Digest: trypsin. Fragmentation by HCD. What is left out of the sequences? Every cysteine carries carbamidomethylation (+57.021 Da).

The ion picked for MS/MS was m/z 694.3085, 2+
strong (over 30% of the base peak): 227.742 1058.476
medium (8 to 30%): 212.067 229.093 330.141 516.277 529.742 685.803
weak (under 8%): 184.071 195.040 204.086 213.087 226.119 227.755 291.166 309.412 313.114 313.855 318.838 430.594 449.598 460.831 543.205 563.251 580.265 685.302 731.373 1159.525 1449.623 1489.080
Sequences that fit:
  NNTPDDSQPQGSK (0.90)
Chemical formula: C54H86N18O25
Calculated mass: 1386.6012 Da
Error: +0.9 ppm
Bonds covered: 5 of 12
Measured neutral mass: 1386.602 Da
Residues the ladder does not order: P4-D6, S7-Q8, P9-Q10, G11-K13
Peak labels:
* 212.07 = b2-NH3
* 213.09 = int. PD
* 226.12 = int. QP
* 229.09 = b2
* 291.17 = y3
* 313.11 = b3-NH3
* 330.14 = b3
* 516.28 = y5
* 529.74 = y10^2
* 543.21 = int. PDDSQ
* 580.27 = y11^2
* 685.30 = precursor-H2O^2
* 731.37 = y7
* 1058.48 = y10
* 1159.53 = y11